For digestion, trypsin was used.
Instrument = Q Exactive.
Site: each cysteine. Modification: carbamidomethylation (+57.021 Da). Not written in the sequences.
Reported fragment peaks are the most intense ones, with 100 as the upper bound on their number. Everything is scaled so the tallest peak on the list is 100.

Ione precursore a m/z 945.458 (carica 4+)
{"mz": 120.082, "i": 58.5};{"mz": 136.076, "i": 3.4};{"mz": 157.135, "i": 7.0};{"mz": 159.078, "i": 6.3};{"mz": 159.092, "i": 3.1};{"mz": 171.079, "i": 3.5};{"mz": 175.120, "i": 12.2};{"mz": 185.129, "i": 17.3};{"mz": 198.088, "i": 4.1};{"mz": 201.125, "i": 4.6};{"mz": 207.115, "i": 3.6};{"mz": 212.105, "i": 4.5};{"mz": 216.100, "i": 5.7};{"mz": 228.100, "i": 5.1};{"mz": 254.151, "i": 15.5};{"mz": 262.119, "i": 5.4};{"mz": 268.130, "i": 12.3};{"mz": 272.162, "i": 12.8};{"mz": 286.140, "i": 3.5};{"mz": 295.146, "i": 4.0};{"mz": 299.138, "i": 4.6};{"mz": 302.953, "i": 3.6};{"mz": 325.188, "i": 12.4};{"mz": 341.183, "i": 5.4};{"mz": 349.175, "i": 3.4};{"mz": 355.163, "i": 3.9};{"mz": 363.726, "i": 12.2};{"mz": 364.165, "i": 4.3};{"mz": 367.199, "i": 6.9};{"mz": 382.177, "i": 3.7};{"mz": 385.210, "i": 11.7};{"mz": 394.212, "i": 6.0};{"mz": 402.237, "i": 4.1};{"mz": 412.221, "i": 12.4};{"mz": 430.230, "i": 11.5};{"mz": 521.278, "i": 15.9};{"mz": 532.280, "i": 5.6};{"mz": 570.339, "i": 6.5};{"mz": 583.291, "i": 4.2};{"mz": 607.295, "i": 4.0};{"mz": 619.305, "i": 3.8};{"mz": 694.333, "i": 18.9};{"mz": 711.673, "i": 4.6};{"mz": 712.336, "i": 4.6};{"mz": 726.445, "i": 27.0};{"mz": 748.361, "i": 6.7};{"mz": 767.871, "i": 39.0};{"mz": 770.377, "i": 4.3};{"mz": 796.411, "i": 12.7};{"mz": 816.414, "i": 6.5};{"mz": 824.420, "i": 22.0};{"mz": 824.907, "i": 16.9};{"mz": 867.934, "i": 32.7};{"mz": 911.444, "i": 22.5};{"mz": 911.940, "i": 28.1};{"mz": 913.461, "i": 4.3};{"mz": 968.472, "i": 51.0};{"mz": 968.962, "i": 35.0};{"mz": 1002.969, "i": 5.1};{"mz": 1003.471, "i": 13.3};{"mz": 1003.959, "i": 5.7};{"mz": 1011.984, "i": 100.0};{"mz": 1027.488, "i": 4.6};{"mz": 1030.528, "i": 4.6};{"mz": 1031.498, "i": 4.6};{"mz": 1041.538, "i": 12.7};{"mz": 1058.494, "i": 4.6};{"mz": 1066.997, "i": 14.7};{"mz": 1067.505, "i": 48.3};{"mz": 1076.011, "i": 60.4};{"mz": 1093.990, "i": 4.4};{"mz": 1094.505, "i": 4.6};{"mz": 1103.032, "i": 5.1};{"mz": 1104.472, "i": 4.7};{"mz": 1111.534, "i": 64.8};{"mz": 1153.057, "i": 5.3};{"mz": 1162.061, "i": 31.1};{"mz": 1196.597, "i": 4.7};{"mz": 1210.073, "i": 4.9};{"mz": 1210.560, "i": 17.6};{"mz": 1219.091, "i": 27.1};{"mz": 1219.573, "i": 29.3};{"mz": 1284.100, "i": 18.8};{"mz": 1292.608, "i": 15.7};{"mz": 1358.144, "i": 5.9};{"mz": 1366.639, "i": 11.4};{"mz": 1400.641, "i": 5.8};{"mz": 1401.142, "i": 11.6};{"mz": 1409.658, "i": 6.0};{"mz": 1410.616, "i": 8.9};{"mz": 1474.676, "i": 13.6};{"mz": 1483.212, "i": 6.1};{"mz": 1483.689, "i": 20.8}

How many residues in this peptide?
It contains 36 residues.

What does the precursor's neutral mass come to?
3777.803 Da, the result of (m/z minus 1.00728) times 4.

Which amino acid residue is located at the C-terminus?
R = arginine.

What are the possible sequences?
LASASPSTVFSFFNTAQSNSSLFSSGDEADRPANIR
Assignment confidence: near certain

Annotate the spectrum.
1011.984: y19++
1111.534: y21++
1076.011: y20++
120.082: immonium F
968.472: y18++
1067.505: y20-NH3++
767.871: y14++
867.934: y16++
1162.061: y22++
911.940: y17++ isotope
1219.091: y23++
726.445: y6
911.444: y17++
824.420: y15++
694.333: y13++
1284.100: y24-NH3++
1210.560: y23-NH3++
185.129: b2
521.278: y9++
1292.608: y24++
254.151: b3-H2O
1066.997: y20-H2O++
1474.676: y27-NH3++
1003.471: y19-NH3++
272.162: b3
1041.538: y9
796.411: b9-H2O
325.188: b4-H2O
412.221: b5-H2O
268.130: internal PST-H2O
175.120: y1
363.726: y6++
385.210: internal PSTV
1401.142: y26-NH3++
430.230: b5
157.135: a2
570.339: y5
159.078: internal AS
1483.212: y27++
1409.658: y26++
1400.641: y26-H2O++
216.100: internal NT
532.280: internal PSTVF
262.119: internal FN
1153.057: y22-H2O++
1103.032: y21-NH3++
1002.969: y19-H2O++
1210.073: y23-H2O++
1030.528: b11-H2O
201.125: internal TV
364.165: internal FSF-H2O
198.088: internal NT-H2O
402.237: a5
295.146: internal FF
607.295: y11++
382.177: internal FSF
286.140: internal PST

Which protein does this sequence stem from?
Flavonol 3-O-glucosyltransferase (UGT78D2, Q9LFJ8), residues 34 to 69 (other genes whose proteins hold it: 1).

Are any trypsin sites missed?
Missed cleavages: none.

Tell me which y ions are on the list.
y1, y5, y6, y9, y11, y13, y14, y15, y16, y17, y18, y19, y20, y21, y22, y23, y24, y26 and y27.